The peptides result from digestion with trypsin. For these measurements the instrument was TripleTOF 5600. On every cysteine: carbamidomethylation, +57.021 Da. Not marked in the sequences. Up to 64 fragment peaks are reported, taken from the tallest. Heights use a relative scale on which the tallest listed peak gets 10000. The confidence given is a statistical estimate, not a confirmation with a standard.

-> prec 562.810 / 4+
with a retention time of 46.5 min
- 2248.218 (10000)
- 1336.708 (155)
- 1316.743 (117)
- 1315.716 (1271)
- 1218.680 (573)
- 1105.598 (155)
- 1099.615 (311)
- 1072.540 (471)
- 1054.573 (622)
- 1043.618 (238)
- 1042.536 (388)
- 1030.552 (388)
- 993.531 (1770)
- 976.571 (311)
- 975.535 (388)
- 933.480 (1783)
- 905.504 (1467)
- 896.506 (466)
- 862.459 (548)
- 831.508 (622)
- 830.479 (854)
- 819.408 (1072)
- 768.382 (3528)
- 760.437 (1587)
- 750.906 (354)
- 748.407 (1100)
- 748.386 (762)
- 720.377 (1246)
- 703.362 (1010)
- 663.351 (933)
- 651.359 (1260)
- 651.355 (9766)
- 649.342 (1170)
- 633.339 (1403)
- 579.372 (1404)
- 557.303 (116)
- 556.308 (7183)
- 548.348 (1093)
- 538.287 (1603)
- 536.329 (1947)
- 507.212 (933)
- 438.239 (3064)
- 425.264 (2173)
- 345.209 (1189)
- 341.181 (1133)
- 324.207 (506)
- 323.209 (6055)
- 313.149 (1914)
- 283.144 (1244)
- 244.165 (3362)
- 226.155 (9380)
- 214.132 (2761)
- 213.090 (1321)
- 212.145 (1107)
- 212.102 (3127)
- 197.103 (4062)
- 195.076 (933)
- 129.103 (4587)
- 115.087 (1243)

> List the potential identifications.
GRPPKDPNAPPKPKPDPNTPK (prob. 0.99)

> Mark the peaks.
129.103 y1-H2O, 197.103 b2-NH3, 214.132 b2, 226.155 y2-H2O, 244.165 y2, 313.149 int(PNT), 323.209 int(PPK), 341.181 int(PKD), 345.209 y3, 536.329 b5, 556.308 y5, 633.339 b6-H2O, 651.359 b6, 748.407 b7, 750.906 y14²⁺, 768.382 y7, 862.459 b8, 933.480 b9, 975.535 y9-H2O, 993.531 y9, 1030.552 b10, 1042.536 b20-H2O²⁺, 1218.680 y11, 1315.716 y12, 2248.218 precursor

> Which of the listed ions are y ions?
y2, y3, y5, y7, y9, y11, y12 and y14.